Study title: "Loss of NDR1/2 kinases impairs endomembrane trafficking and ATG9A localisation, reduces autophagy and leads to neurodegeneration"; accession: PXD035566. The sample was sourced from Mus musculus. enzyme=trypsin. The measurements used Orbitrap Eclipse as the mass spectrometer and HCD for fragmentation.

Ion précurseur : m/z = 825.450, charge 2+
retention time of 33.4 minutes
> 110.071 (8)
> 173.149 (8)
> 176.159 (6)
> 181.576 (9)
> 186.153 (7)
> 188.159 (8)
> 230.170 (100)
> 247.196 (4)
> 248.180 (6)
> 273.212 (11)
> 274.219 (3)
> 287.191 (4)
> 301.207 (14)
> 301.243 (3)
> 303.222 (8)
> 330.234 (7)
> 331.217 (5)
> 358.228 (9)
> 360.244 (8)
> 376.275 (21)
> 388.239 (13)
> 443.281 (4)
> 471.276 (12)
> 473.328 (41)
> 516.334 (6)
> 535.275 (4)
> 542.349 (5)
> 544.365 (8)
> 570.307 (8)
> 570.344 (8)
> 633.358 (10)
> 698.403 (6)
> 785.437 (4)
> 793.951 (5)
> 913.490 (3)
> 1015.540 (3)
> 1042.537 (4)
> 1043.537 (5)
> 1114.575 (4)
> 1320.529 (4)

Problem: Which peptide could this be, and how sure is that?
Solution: [TMT6plex]-ASM[Oxidation]VQSQEAPK[TMT6plex]
Confidence: secure

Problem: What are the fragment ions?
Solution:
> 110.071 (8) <unknown>
> 173.149 (8) <unknown>
> 176.159 (6) <unknown>
> 181.576 (9) <unknown>
> 186.153 (7) <unknown>
> 188.159 (8) <unknown>
> 230.170 (100) <whole tag>
> 247.196 (4) <unknown>
> 248.180 (6) <unknown>
> 273.212 (11) <a1>
> 274.219 (3) <unknown>
> 287.191 (4) <unknown>
> 301.207 (14) <b1>
> 301.243 (3) <unknown>
> 303.222 (8) <unknown>
> 330.234 (7) <unknown>
> 331.217 (5) <unknown>
> 358.228 (9) <unknown>
> 360.244 (8) <a2>
> 376.275 (21) <y1>
> 388.239 (13) <b2>
> 443.281 (4) <unknown>
> 471.276 (12) <b3-CH4SO>
> 473.328 (41) <y2>
> 516.334 (6) <unknown>
> 535.275 (4) <b3>
> 542.349 (5) <unknown>
> 544.365 (8) <y3>
> 570.307 (8) <unknown>
> 570.344 (8) <b4-CH4SO>
> 633.358 (10) <unknown>
> 698.403 (6) <b5-CH4SO>
> 785.437 (4) <b6-CH4SO>
> 793.951 (5) <unknown>
> 913.490 (3) <b7-CH4SO>
> 1015.540 (3) <unknown>
> 1042.537 (4) <b8-CH4SO>
> 1043.537 (5) <unknown>
> 1114.575 (4) <unknown>
> 1320.529 (4) <unknown>

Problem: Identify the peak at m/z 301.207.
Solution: Peak m/z 301.207 -> b1: the first residue (A), charge 1+.

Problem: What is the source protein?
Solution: Ribosome-binding protein 1 (Rrbp1, Q99PL5), residues 813 to 823.

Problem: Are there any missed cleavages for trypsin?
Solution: None present.

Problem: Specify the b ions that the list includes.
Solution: b1, b2 and b3.